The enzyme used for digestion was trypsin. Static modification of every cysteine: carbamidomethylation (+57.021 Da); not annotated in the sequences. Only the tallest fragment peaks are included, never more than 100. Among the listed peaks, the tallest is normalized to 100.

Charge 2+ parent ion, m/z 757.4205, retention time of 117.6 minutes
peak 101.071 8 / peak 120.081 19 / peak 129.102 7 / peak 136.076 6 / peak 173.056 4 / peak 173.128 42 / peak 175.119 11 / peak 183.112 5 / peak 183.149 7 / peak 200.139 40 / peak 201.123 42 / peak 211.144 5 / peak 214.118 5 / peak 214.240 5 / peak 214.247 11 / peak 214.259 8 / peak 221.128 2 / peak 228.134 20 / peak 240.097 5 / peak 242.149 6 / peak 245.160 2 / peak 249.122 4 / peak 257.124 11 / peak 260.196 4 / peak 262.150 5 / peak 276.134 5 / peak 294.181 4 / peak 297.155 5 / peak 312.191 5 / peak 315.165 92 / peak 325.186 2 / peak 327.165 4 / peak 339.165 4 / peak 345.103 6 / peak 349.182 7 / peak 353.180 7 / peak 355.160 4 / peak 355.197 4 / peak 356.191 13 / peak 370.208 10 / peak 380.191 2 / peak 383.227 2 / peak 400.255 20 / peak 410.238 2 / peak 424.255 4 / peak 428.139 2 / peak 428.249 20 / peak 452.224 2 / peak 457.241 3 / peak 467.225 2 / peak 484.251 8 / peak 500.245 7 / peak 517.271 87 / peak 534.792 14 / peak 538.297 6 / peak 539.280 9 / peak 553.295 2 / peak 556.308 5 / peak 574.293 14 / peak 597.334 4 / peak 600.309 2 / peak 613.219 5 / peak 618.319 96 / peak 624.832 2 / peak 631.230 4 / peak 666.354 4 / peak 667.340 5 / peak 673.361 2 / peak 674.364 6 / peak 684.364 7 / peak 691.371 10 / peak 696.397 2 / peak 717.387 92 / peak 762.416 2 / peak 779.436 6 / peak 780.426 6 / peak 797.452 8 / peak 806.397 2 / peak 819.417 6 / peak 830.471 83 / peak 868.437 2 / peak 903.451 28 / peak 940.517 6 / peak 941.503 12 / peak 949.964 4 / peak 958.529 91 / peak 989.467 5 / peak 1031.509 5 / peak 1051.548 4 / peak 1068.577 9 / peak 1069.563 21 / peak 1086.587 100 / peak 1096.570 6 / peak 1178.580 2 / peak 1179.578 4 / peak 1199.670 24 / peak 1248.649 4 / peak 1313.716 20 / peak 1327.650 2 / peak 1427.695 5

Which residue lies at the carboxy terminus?
Arginine (R)

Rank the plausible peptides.
TVNIQQLVTPASSR
Conf.: 99%
Other candidates: none found

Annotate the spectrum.
- y1, 175.119
- y2, 262.150
- y3, 349.182
- y5, 517.271
- y6, 618.319
- y7, 717.387
- y8, 830.471
- y9, 958.529
- y10, 1086.587
- y11, 1199.670
- y12, 1313.716
- b2, 201.123
- b3, 315.165
- b4, 428.249
- b5, 556.308
- b6, 684.364
- b7, 797.452
- y5-NH3, 500.245
- y6-H2O, 600.309
- y9-H2O, 940.517
- y9-NH3, 941.503
- y10-H2O, 1068.577
- y10-NH3, 1069.563
- y10-H2O++, 534.792
- b2-H2O, 183.112
- b3-H2O, 297.155
- b4-H2O, 410.238
- b5-H2O, 538.297
- b5-NH3, 539.280
- b6-H2O, 666.354
- b6-NH3, 667.340
- b7-H2O, 779.436
- b7-NH3, 780.426
- a2, 173.128
- a4, 400.255
- internal-NI-CO, 200.139
- internal-VN, 214.118
- internal-NI, 228.134
- internal-IQ, 242.149
- internal-QQ, 257.124
- internal-NIQ, 356.191
- internal-IQQ, 370.208
- internal-NIQQ, 484.251
- immonium Q, 101.071